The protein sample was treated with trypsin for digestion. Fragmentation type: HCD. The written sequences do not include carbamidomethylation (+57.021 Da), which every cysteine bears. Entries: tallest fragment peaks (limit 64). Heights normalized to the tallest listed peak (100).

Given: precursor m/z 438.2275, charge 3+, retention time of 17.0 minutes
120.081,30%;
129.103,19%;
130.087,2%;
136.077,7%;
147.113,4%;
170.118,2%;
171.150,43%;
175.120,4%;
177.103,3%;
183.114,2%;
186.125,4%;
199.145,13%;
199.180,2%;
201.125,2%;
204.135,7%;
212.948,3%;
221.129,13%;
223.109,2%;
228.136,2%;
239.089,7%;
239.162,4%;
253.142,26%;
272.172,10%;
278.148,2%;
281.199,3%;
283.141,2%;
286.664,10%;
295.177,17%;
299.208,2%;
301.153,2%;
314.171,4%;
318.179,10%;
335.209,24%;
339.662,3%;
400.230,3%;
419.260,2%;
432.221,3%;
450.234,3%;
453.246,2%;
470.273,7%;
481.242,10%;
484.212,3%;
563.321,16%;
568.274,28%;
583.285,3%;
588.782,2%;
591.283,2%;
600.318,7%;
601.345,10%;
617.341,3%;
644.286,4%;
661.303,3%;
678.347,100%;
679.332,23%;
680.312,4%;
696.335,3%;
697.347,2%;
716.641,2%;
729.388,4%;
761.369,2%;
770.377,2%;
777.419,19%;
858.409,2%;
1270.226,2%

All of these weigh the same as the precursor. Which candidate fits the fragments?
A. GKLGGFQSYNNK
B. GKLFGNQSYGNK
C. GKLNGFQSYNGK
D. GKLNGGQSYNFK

C, namely GKLNGFQSYNGK. b and y ions that find a matching peak: 3 for A, 8 for B, 10 for C and 4 for D.

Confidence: 99%
Annotation:
- 120.081: immonium F
- 129.103: y1-H2O
- 130.087: y1-NH3
- 136.077: immonium Y
- 147.113: y1
- 186.125: b2
- 204.135: y2
- 281.199: b3-H2O
- 299.208: b3
- 301.153: y3-NH3
- 318.179: y3
- 339.662: y6-H2O 2+
- 432.221: prec-H2O 3+
- 453.246: b5-NH3
- 470.273: b5
- 481.242: y4
- 568.274: y5
- 600.318: b6-NH3
- 617.341: b6
- 696.335: y6